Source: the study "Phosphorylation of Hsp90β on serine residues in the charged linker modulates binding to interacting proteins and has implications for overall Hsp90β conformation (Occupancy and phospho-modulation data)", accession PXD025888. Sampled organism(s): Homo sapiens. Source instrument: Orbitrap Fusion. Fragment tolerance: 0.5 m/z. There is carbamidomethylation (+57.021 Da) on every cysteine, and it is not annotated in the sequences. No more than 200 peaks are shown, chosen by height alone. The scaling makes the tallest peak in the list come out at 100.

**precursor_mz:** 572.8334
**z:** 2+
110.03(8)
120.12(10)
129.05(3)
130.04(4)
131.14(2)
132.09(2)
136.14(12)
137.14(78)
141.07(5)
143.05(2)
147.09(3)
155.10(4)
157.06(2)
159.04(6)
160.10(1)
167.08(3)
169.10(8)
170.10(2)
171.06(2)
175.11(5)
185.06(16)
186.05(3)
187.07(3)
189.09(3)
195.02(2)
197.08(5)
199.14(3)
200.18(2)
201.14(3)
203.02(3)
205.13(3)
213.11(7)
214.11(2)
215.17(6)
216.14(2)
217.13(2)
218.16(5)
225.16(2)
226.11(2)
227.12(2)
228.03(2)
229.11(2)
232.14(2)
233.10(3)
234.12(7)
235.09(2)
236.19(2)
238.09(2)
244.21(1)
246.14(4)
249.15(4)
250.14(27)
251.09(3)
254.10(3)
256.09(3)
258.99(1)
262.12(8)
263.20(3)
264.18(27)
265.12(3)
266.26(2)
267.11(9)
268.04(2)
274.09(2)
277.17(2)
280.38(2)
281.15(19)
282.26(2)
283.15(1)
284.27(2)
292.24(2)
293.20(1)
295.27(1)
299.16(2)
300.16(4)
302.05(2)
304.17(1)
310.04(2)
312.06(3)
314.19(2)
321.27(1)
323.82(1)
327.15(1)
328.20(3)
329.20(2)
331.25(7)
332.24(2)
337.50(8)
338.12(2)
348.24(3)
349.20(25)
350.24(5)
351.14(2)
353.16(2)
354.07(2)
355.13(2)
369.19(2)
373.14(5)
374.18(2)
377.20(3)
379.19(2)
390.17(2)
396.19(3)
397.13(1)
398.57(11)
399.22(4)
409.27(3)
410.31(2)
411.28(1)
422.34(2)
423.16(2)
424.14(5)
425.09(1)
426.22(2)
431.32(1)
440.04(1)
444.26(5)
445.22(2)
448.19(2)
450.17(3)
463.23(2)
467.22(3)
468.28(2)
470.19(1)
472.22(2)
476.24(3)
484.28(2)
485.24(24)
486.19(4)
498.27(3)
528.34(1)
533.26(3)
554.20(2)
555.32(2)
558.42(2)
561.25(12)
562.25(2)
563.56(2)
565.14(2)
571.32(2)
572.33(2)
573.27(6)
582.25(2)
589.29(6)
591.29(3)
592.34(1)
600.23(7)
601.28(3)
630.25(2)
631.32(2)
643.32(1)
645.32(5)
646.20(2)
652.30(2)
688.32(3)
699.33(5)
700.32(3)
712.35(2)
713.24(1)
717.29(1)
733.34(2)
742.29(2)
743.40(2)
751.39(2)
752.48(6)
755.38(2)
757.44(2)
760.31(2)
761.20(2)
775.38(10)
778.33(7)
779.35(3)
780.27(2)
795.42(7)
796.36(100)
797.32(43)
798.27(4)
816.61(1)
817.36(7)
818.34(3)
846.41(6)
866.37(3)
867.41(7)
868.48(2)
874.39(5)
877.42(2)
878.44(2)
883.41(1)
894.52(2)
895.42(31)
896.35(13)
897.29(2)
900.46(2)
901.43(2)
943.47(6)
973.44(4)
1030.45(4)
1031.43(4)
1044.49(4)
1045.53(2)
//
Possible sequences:
- IK(+8)VPVDWNR(+10) | confident, 99%
Modified residues: a heavy SILAC label on K2 and a heavy SILAC label on R9
Molecular formula: C40[13C]12H83N9[15N]6O13
Theoretical neutral mass: 1143.6519 Da
Bonds covered: 7 of 8
Protein: Plastin-2 (LCP1, P13796)
Measured neutral mass: 1143.652 Da
Annotation:
796.36 y6
797.32 y6 13C
895.42 y7
264.18 b5-H2O++
250.14 b2
349.20 b3
485.24 y3
281.15 y2-H2O
185.06 y1
896.35 y7 13C
398.57 y6++
600.23 y4
331.25 b3-H2O
778.33 y6-H2O
846.41 b7
159.04 immonium W
943.47 b8-NH3
699.33 y5
486.19 y3 13C
601.28 y4 13C
167.08 y1-H2O
700.32 y5 13C
233.10 b2-NH3
467.22 y3-H2O